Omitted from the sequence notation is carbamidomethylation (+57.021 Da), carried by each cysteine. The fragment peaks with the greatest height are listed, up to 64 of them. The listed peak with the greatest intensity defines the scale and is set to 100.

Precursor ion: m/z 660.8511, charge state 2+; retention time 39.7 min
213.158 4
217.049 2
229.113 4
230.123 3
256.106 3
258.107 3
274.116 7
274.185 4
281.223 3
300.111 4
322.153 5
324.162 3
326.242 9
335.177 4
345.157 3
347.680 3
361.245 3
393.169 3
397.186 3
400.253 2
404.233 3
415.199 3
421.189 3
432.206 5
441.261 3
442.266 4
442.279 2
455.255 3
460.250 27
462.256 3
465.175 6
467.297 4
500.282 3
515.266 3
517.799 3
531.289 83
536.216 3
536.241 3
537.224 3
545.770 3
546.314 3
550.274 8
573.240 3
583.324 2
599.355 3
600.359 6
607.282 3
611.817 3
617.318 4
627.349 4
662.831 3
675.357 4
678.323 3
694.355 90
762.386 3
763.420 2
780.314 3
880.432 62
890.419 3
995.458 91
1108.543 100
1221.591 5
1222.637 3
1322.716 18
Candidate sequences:
1. VILDWYAGEVR: 0.99
Modifications: none | Precursor error: +0.2 ppm | Intensity explained: 75% | Cleavages seen: 7 of 10 | From protein: Phosphoenolpyruvate carboxylase (ppc, Q9A871) | Protein positions: 281-291 | Organism: Caulobacter vibrioides | Precursor neutral mass: 1319.688 Da | Stretches of unproven order: V1-I2, G8-E9, V10-R11
Fragment ions:
213.158 4 b2
217.049 2 ?
229.113 4 ?
230.123 3 ?
256.106 3 ?
258.107 3 int. AGE
274.116 7 ?
274.185 4 y2
281.223 3 ?
300.111 4 ?
322.153 5 ?
324.162 3 ?
326.242 9 b3
335.177 4 ?
345.157 3 ?
347.680 3 y6 2+
361.245 3 ?
393.169 3 ?
397.186 3 ?
400.253 2 ?
404.233 3 ?
415.199 3 int. LDW
421.189 3 int. WYA
432.206 5 y7-NH3 2+
441.261 3 ?
442.266 4 ?
442.279 2 ?
455.255 3 ?
460.250 27 y4
462.256 3 ?
465.175 6 int. DWY
467.297 4 ?
500.282 3 ?
515.266 3 ?
517.799 3 ?
531.289 83 y5
536.216 3 int. DWYA
536.241 3 ?
537.224 3 ?
545.770 3 y9-H2O 2+
546.314 3 ?
550.274 8 ?
573.240 3 ?
583.324 2 ?
599.355 3 a5
600.359 6 ?
607.282 3 ?
611.817 3 ?
617.318 4 ?
627.349 4 b5
662.831 3 ?
675.357 4 ?
678.323 3 ?
694.355 90 y6
762.386 3 ?
763.420 2 ?
780.314 3 ?
880.432 62 y7
890.419 3 ?
995.458 91 y8
1108.543 100 y9
1221.591 5 ?
1222.637 3 ?
1322.716 18 ?

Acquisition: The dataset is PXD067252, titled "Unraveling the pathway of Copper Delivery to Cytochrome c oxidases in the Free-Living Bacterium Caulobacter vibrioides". Material from Caulobacter vibrioides NA1000 was analysed. Sample conditions: strain: NA1000; material: whole cells. Digested with trypsin. The measurements were made on timsTOF Pro.